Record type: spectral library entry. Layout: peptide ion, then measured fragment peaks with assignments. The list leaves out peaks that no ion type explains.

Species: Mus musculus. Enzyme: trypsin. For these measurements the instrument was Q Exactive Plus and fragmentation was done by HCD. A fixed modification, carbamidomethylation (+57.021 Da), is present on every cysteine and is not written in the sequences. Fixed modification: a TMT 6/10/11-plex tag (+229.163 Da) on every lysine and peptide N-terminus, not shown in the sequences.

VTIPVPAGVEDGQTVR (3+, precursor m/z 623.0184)
(101.071,21) Q immonium
(102.055,61) E immonium
(112.087,27) R-17 immonium
(141.102,289) int(PA-28)
(157.096,34) int(GV)
(158.092,42) y1-17
(169.096,277) int(PA)
(169.133,58) int(PV-28)
(173.128,17) int(TV-28)
(175.118,275) y1
(186.086,24) int(GQ)
(197.128,21) int(PV)
(201.122,33) int(TV)
(226.117,317) int(PAG)
(228.133,27) int(AGV)
(230.169,367) cleaved tag
(257.159,32) y2-17
(269.123,26) int(GQT-18)
(274.186,40) y2
(286.138,17) int(GVE)
(287.133,19) int(GQT)
(301.113,19) int(DGQ)
(301.242,87) a1
(325.185,48) int(VPAG)
(329.237,244) b1
(358.206,20) y3-17
(375.233,34) y3
(402.290,25) a2
(412.273,66) b2-18
(430.284,414) b2
(454.227,30) int(PAGVE)
(515.372,142) a3
(525.357,125) b3-18
(543.368,1000) b3
(560.313,426) y5
(564.783,57) y11^2
(640.420,98) b4
(675.338,143) y6
(711.492,99) a5
(739.487,393) b5
(786.369,22) y7-18
(804.379,196) y7
(903.446,51) y8
(960.468,219) y9
(1031.505,158) y10
(1128.558,144) y11
Assignment confidence: very high

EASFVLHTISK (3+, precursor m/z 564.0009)
(102.055,42) E immonium
(110.071,1000) H immonium
(120.080,310) F immonium
(221.102,32) int(HT-18)
(223.154,24) int(LH-28)
(230.169,537) cleaved tag
(239.112,82) int(HT)
(251.149,65) int(LH)
(331.217,19) a1
(352.196,24) int(LHT)
(359.210,60) b1
(376.273,188) y1
(398.745,116) y5-18^2
(407.750,42) y5^2
(430.247,44) b2
(463.305,367) y2
(489.285,23) a3
(499.269,28) b3-18
(507.282,19) b7^2
(517.279,216) b3
(548.801,48) b8-18^2
(557.805,25) b8^2
(557.996,88) precursor-18^3
(576.389,251) y3
(636.352,122) a4
(646.335,76) b4-18
(659.426,33) y4-18
(664.346,406) b4
(677.434,334) y4
(735.419,72) a5
(763.414,442) b5
(796.484,32) y5-18
(814.495,67) y5
(848.502,18) a6
(876.496,216) b6
Assignment confidence: very high

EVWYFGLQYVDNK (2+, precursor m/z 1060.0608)
(101.071,31) Q immonium
(102.055,13) E immonium
(120.081,77) F immonium
(136.075,89) Y immonium
(159.091,49) W immonium
(171.112,21) int(GL)
(230.169,1000) cleaved tag
(242.149,28) int(LQ)
(283.143,20) int(YF-28)
(286.154,30) int(VW)
(299.170,27) int(GLQ)
(311.138,14) int(YF)
(318.180,13) int(FGL)
(331.217,214) a1
(359.211,704) b1
(368.159,30) int(YFG)
(376.274,236) y1
(430.285,202) a2
(449.217,15) int(VWY)
(458.280,568) b2
(473.291,52) y2-17
(490.317,503) y2
(588.319,13) y3-17
(605.344,175) y3
(616.364,128) a3
(644.358,386) b3
(704.411,93) y4
(779.427,78) a4
(807.420,267) b4
(867.474,112) y5
(926.495,35) a5
(954.488,117) b5
(977.517,13) y6-18
(978.509,36) y6-17
(995.532,62) y6
(1011.509,119) b6
(1051.063,21) precursor-18^2
(1051.552,40) precursor-17^2
(1096.599,27) a7
(1108.614,31) y7
(1124.595,70) b7
(1165.638,108) y8
(1252.654,56) b8
(1312.709,82) y9
(1415.715,27) b9
(1475.765,49) y10
(1514.778,17) b10
(1629.812,34) b11
(1661.851,39) y11
(1760.905,13) y12
(1761.904,18) y12 13C
Assignment confidence: very high

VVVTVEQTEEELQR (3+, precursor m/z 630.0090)
(101.071,203) Q immonium
(102.055,573) E immonium
(112.087,62) R-17 immonium
(158.091,104) y1-17
(173.127,136) int(VT-28)
(175.118,782) y1
(183.112,81) int(VT-18)
(201.122,171) int(VT)
(203.102,112) int(TE-28)
(213.086,193) int(TE-18)
(229.117,177) int(VE)
(230.169,539) cleaved tag
(231.097,165) int(TE)
(240.096,325) int(EQ-18)
(241.081,200) int(EE-18)
(242.148,119) int(LQ)
(258.107,89) int(EQ)
(259.091,173) int(EE)
(286.149,236) y2-17
(301.242,163) a1
(303.176,281) y2
(329.237,617) b1
(370.122,49) int(EEE-18)
(388.133,54) int(EEE)
(399.233,82) y3-17
(400.310,107) a2
(416.259,415) y3
(428.305,927) b2
(489.178,52) int(TEEE)
(499.377,112) a3
(507.743,111) y8-18^2
(527.290,59) y4-18
(527.373,1000) b3
(545.302,393) y4
(610.409,985) b4-18
(656.332,103) y5-18
(674.343,585) y5
(699.497,82) a5
(709.478,331) b5-18
(727.487,480) b5
(785.374,150) y6-18
(803.385,479) y6
(828.531,51) a6
(856.529,386) b6
(904.431,497) y7
(984.581,63) b7
(1014.474,99) y8-18
(1015.466,192) y8-17
(1032.487,135) y8
(1143.517,95) y9-18
(1161.529,81) y9
Assignment confidence: very high